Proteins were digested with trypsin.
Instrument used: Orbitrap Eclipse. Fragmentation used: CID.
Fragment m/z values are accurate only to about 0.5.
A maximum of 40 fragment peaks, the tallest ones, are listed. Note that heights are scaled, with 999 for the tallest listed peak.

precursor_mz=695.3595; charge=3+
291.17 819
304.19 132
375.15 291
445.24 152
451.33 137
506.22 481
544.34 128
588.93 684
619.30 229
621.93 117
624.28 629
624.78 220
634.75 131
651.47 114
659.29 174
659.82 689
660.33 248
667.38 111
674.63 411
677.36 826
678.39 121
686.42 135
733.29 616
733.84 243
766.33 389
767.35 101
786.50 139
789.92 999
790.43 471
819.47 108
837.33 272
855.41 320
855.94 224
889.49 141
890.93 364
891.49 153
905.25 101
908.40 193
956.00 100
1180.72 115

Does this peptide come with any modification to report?
Yes. The peptide carries the following: a TMTpro tag on the N-terminus.

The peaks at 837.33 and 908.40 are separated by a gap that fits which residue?
It works out to 71.07, which fits alanine (A) (residue mass 71.04).

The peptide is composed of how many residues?
Length: 17 residues.

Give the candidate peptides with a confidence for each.
(tmtpro)-ALDDAVSEAAAFLMAER, probability 99%

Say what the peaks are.
b13++ = 789.92, b11++ = 659.82, b9++ = 588.93, b10++ = 624.28, b12++ = 733.29, y4 = 506.22, b5 = 790.43, y6 = 766.33, b15++ = 890.93, y3 = 375.15, y7 = 837.33, y5 = 619.30, b14++ = 855.94, y8 = 908.40, b6++ = 445.24, b6 = 889.49, y2 = 304.19, b8-H2O++ = 544.34, y7-H2O = 819.47, y6 isotope = 767.35

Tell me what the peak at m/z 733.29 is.
m/z 733.29 represents b12++, namely the first 12 residues (ALDDAVSEAAAF), charge 2+.

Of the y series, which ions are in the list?
y2, y3, y4, y5, y6, y7 and y8.

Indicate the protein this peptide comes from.
Acetoacetyl-CoA synthetase / Long-chain-fatty-acid--CoA ligase (KY5_7671, A0A291QLW5), residues 37 to 53.

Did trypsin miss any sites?
It has none.